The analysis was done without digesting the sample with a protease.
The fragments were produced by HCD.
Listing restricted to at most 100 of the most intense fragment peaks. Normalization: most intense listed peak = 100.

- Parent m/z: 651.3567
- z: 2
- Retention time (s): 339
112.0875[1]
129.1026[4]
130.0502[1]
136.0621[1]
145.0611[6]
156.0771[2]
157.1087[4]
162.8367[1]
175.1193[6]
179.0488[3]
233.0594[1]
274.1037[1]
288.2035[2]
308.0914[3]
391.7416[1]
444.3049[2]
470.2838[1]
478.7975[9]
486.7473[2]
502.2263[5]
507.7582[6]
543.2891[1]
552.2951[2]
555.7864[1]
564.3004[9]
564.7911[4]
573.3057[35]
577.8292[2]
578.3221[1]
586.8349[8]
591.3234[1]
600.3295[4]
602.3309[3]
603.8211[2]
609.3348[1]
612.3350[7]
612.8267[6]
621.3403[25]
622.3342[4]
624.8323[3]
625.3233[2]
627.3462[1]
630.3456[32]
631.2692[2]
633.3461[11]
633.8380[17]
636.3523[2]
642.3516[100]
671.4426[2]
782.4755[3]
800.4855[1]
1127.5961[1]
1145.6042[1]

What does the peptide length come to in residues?
Number of residues: 10.

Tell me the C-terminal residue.
Residue: arginine (R).

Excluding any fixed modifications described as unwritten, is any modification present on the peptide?
No.

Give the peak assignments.
- 112.0875: R-NH3 immonium
- 157.1087: y1-H2O
- 175.1193: y1
- 288.2035: y2
- 391.7416: y6-H2O^2
- 444.3049: y3
- 470.2838: y7-NH3^2
- 478.7975: y7^2
- 502.2263: b4
- 507.7582: b8^2
- 555.7864: b9-NH3^2
- 564.3004: b9^2
- 577.8292: y9-H2O^2
- 578.3221: y9-NH3^2
- 586.8349: y9^2
- 631.2692: b5
- 642.3516: parent-H2O^2
- 671.4426: y5
- 782.4755: y6-H2O
- 800.4855: y6
- 1127.5961: b9

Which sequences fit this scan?
ESEREARRLR
Confidence in the match: 99%